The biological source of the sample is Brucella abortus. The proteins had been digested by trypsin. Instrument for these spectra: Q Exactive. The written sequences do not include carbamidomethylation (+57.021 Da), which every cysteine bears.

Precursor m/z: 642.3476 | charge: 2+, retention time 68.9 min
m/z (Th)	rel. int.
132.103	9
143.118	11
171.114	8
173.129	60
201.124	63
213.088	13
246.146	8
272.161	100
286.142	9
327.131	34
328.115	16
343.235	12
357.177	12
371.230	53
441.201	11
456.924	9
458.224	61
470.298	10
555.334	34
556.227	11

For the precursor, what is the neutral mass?
It is 1282.681 Da, since (m/z − 1.00728) × 2 gives that value.

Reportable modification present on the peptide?
No.

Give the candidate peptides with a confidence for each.
SLAVVAGLDPDNL 0.99

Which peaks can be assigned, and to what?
{"b3": 272.161, "b2": 201.124, "y4": 458.224, "a2": 173.129, "b4": 371.230, "PDN internal": 327.131, "DPD internal": 328.115, "DP internal": 213.088, "AGLD internal": 357.177, "a4": 343.235, "y4-NH3": 441.201, "y5-NH3": 556.227, "AV-CO internal": 143.118, "b5": 470.298, "y1": 132.103, "GLD internal": 286.142, "AV internal": 171.114, "y2": 246.146}

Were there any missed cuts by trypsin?
Zero missed sites.

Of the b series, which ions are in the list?
b2, b3, b4 and b5.

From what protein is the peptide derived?
Transcriptional regulator, Crp/Fnr family (BruAb1_0671, Q57E88), residues 236 to 248.